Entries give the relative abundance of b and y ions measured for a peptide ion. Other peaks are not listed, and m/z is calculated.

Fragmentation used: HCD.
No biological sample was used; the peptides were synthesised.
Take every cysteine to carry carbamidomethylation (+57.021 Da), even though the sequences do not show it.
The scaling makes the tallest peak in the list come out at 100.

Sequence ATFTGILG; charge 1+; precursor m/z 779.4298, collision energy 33
173.092 = 23% b2
189.123 = 43% y2
302.207 = 5% y3
320.160 = 15% b3
421.208 = 33% b4
460.277 = 8% y5
478.230 = 100% b5
591.314 = 62% b6
607.345 = 3% y6
704.398 = 8% b7

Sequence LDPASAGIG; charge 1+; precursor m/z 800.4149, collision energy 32
189.123 = 6% y2
229.118 = 15% b2
326.171 = 15% b3
397.208 = 13% b4
404.214 = 9% y5
484.240 = 20% b5
555.277 = 32% b6
572.304 = 72% y7
612.299 = 100% b7
725.383 = 47% b8

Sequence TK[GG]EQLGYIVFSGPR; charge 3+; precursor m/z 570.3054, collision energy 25
175.119 = 4% y1
272.172 = 2% y2
282.150 = 5% y5(2+)
329.193 = 20% y3
331.685 = 8% y6(2+)
344.193 = 3% b2
357.693 = 1% b5(2+)
386.203 = 5% b6(2+)
388.227 = 5% y7(2+)
416.225 = 34% y4
467.735 = 21% b7(2+)
469.758 = 1% y8(2+)
473.235 = 2% b3
524.277 = 17% b8(2+)
563.294 = 100% y5
573.811 = 7% b9(2+)
601.294 = 6% b4
647.346 = 2% b10(2+)
662.362 = 96% y6
690.862 = 2% b11(2+)
714.378 = 7% b5
771.400 = 30% b6
775.446 = 29% y7
934.463 = 68% b7
938.509 = 8% y8
995.531 = 6% y9
1047.547 = 31% b8
1146.615 = 7% b9

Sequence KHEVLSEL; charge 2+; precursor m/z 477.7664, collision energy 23
132.102 = 63% y1
261.145 = 14% y2
266.161 = 7% b2
304.182 = 4% b5(2+)
347.698 = 4% b6(2+)
348.177 = 21% y3
395.204 = 8% b3
412.219 = 100% b7(2+)
461.261 = 10% y4
494.272 = 17% b4
560.329 = 5% y5
607.356 = 45% b5
694.388 = 38% b6
823.431 = 83% b7

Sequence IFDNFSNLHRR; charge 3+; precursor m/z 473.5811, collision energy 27
175.119 = 2% y1
261.160 = 4% b2
391.723 = 2% y6(2+)
465.257 = 3% y7(2+)
522.278 = 26% y8(2+)
579.792 = 91% y9(2+)
653.326 = 100% y10(2+)

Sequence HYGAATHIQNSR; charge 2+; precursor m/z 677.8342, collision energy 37
175.119 = 6% y1
301.130 = 62% b2
377.701 = 5% y6(2+)
504.252 = 5% y4
601.273 = 6% b6
609.305 = 7% y11(2+)
617.337 = 18% y5
754.395 = 20% y6
855.443 = 19% y7
926.480 = 20% y8
1054.539 = 100% y10
1217.602 = 52% y11

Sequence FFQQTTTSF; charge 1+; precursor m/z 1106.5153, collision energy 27
253.118 = 9% y2
295.144 = 44% b2
354.166 = 9% y3
423.203 = 100% b3
455.214 = 7% y4
551.261 = 67% b4
556.261 = 11% y5
652.309 = 77% b5
684.320 = 21% y6
753.357 = 21% b6
812.378 = 14% y7
854.404 = 13% b7
941.436 = 14% b8

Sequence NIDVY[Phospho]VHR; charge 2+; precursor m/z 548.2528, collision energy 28
175.119 = 13% y1
228.134 = 17% b2
312.178 = 5% y2
343.161 = 10% b3
411.246 = 4% y3
434.689 = 7% y6(2+)
491.231 = 10% y7(2+)
654.276 = 24% y4
753.344 = 24% y5
868.371 = 100% y6

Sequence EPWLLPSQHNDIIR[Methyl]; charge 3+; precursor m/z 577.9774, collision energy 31
189.135 = 8% y1
302.219 = 4% y2
391.219 = 4% y6(2+)
415.303 = 4% y3
455.249 = 2% y7(2+)
498.765 = 12% y8(2+)
530.330 = 1% y4
547.291 = 100% y9(2+)
603.833 = 33% y10(2+)
644.373 = 11% y5
660.375 = 2% y11(2+)
753.415 = 6% y12(2+)
781.432 = 14% y6
909.490 = 3% y7
996.522 = 4% y8
1093.575 = 11% y9

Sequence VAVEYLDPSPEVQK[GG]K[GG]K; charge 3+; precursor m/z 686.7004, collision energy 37
147.113 = 10% y1
171.113 = 96% b2
270.181 = 19% b3
389.251 = 25% y2
399.224 = 9% b4
429.761 = 3% y5(2+)
494.283 = 1% y6(2+)
542.809 = 100% y7(2+)
562.287 = 4% b5
586.325 = 20% y8(2+)
631.389 = 37% y3
634.852 = 44% y9(2+)
692.365 = 9% y10(2+)
748.907 = 1% y11(2+)
759.447 = 27% y4
790.398 = 3% b7
830.439 = 2% y12(2+)
858.516 = 28% y5
956.494 = 3% b15(2+)
987.558 = 11% y6
1084.611 = 65% y7
1171.643 = 15% y8
1268.696 = 43% y9
1383.723 = 8% y10